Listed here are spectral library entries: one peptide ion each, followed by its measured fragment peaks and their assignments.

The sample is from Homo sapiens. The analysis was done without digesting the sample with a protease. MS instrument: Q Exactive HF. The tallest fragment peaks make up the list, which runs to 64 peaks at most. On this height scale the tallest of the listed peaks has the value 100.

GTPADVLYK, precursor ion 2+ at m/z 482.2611
70.062 [5]
70.066 [73] [P immonium]
71.061 [4]
71.086 [4]
72.081 [24] [V immonium]
74.060 [13] [T immonium]
84.045 [9]
84.081 [17] [K-NH3 immonium]
85.102 [6]
86.060 [12]
86.097 [49] [L/I immonium]
87.056 [4]
102.055 [8]
110.071 [6]
113.071 [19]
120.080 [10]
122.081 [18]
129.102 [26] [y1-H2O]
130.086 [12] [y1-NH3]
131.081 [36] [a2]
133.079 [4]
136.075 [17] [Y immonium]
141.102 [12] [internal-PA-CO]
143.118 [14]
147.065 [5]
147.113 [22] [y1]
157.133 [6]
159.076 [26] [b2]
159.112 [12]
169.097 [10] [internal-PA]
171.112 [11]
173.128 [8]
185.128 [7]
197.129 [5]
201.124 [6]
244.163 [4]
244.213 [4]
284.124 [13] [internal-PAD]
310.176 [7] [y2]
332.694 [6]
339.696 [4]
345.040 [16]
346.689 [4]
355.196 [6]
374.202 [4]
383.192 [13] [internal-PADV]
399.224 [4] [internal-ADVL]
403.225 [100] [y7^2]
409.054 [5]
422.150 [5]
423.257 [5] [y3]
436.165 [4]
468.279 [5]
473.250 [8] [precursor-H2O^2]
496.274 [10] [internal-PADVL]
522.323 [5] [y4]
584.071 [5]
637.353 [14] [y5]
664.382 [8]
678.374 [4]
692.362 [4]
708.390 [17] [y6]
793.380 [5]
805.445 [20] [y7]
Confidence in the match: near certain

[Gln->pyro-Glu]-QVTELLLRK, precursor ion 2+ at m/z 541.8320
84.045 [7] [a1]
84.081 [36] [K-NH3 immonium]
86.060 [4]
86.097 [100] [L/I immonium]
88.022 [3]
101.071 [4] [Q immonium]
101.107 [3] [K immonium]
102.055 [10] [E immonium]
104.053 [3]
110.071 [8]
113.071 [5]
120.081 [15]
129.102 [37] [y1-H2O]
130.086 [10] [y1-NH3]
131.081 [9]
131.129 [7]
136.075 [14]
143.118 [3]
147.112 [11] [y1]
159.076 [8]
159.112 [4]
173.128 [3]
183.112 [9] [a2]
187.143 [3]
199.180 [8]
200.138 [3]
201.123 [3]
203.102 [4]
211.106 [3] [b2]
213.086 [4]
215.137 [5]
216.134 [3]
226.154 [4]
231.097 [10]
234.145 [9]
244.212 [5]
254.149 [5]
256.126 [2]
294.144 [4] [b3-H2O]
303.213 [3] [y2]
312.154 [8] [b3]
355.186 [3]
401.286 [3]
416.296 [6] [y3]
423.185 [4] [b4-H2O]
441.197 [4] [b4]
463.257 [4]
513.781 [3]
529.381 [14] [y4]
642.463 [12] [y5]
684.329 [4]
709.361 [6]
725.385 [5]
737.354 [4]
771.506 [6] [y6]
794.409 [3]
797.409 [3]
812.424 [18]
822.444 [8]
850.440 [4]
872.545 [3] [y7]
909.467 [5]
925.501 [7]
926.521 [4]
Confidence in the match: near certain

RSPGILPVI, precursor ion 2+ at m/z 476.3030
69.070 [2]
70.065 [100] [P immonium]
71.060 [6]
72.040 [2]
72.044 [1]
72.081 [23] [V immonium]
74.060 [5]
84.044 [3]
84.081 [18]
86.096 [82] [L/I immonium]
87.055 [2]
88.022 [3]
88.039 [2]
89.060 [15]
91.057 [2]
101.071 [1]
110.071 [4]
120.080 [6]
123.116 [5]
129.101 [16]
132.101 [19] [y1]
133.085 [12]
136.075 [4]
153.138 [2]
167.054 [5]
169.132 [33] [internal-PV-CO]
173.128 [2]
177.111 [3]
183.149 [1] [internal-LP-CO]
184.132 [3]
187.125 [2]
197.127 [29] [internal-PV]
202.106 [3]
211.143 [2] [internal-LP]
216.121 [5]
225.041 [6]
227.137 [4]
231.169 [5] [y2]
233.148 [2]
239.093 [8]
244.139 [2] [b2]
244.212 [2]
295.102 [3]
299.059 [5]
312.692 [4] [b6^2]
313.113 [2]
328.221 [13] [y3]
344.194 [2]
353.174 [2]
361.220 [2] [b7^2]
369.122 [2]
369.177 [3]
371.096 [2]
398.210 [4] [b4]
416.226 [3]
454.167 [6]
483.300 [9] [a5]
510.312 [4]
511.295 [32] [b5]
596.384 [35] [a6]
608.345 [2]
624.378 [60] [b6]
792.505 [14] [a8]
820.500 [6] [b8]
Confidence in the match: near certain